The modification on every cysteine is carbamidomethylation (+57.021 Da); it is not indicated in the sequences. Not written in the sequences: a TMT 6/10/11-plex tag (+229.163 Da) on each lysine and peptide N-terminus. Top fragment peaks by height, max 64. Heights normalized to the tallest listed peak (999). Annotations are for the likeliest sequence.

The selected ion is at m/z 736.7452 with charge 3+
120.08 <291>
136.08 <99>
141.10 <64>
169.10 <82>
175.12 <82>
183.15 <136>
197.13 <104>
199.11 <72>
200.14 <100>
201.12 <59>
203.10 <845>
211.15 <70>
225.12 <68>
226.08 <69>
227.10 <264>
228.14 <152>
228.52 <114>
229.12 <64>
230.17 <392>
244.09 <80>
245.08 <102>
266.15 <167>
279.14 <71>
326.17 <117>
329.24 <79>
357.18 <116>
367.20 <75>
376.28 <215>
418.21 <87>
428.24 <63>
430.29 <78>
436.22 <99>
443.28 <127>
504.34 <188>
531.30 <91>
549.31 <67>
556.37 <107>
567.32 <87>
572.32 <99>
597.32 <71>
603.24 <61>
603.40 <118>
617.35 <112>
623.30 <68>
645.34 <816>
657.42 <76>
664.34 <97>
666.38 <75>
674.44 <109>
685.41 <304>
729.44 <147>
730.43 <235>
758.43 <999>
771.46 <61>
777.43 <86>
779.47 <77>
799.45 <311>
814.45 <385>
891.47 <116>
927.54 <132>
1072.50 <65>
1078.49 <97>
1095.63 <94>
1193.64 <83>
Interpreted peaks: y_2 at 203.10 | b_1 at 329.24 | b_3 at 531.30 | b_4 at 645.34 | b_5 at 758.43 | b_10-H2O at 1193.64 | a_4 at 617.35 | a_5 at 730.43 | int(PPA) at 266.15 | int(IEN) at 357.18 | int(PPAT) at 367.20 | int(PPATSL) at 567.32 | cleaved tag at 230.17
Putative peptide: VDSNIPPATSLVIENILPS [0.75]; alternatively none of these [0.25]

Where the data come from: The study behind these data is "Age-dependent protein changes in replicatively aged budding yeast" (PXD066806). The analysed material came from Saccharomyces cerevisiae. Sample conditions: strain: BY4743 (diploid); material: isolated nuclei. The proteins had been digested by trypsin. Run on Q Exactive.